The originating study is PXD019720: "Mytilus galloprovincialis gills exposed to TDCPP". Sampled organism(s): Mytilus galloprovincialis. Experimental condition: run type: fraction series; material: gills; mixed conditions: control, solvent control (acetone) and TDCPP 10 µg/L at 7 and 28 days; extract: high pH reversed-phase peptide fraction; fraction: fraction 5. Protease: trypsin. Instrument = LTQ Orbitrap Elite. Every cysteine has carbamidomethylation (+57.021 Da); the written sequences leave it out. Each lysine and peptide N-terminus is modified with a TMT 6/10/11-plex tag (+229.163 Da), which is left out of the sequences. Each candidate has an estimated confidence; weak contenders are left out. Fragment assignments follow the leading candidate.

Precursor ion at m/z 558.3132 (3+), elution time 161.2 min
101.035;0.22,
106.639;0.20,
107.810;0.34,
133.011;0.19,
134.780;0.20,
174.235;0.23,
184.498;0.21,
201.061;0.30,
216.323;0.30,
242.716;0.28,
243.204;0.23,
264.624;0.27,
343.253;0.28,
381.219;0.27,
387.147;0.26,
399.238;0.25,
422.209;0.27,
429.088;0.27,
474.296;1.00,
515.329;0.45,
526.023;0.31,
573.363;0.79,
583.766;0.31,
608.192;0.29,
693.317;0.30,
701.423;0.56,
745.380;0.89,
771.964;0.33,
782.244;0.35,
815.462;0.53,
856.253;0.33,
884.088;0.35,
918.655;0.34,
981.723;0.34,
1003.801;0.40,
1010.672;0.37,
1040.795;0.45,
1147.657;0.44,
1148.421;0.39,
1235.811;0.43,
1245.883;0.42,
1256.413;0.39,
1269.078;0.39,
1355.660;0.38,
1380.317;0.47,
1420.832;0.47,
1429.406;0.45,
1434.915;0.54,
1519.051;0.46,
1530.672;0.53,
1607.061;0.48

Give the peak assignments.
y4 at 515.33; y6 at 745.38; b1 at 343.25; b2 at 474.30; b3 at 573.36; b4 at 701.42; b5 at 815.46; y3-NH3 at 399.24

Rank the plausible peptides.
IMVQNIDDVLQR
Reliability: confident, 99%

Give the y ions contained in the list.
y4 and y6.

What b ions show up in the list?
b1, b2, b3, b4 and b5.

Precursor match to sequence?
That is an error of -0.2 ppm, since the calculated m/z is 558.3133.

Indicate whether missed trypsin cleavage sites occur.
Zero missed sites.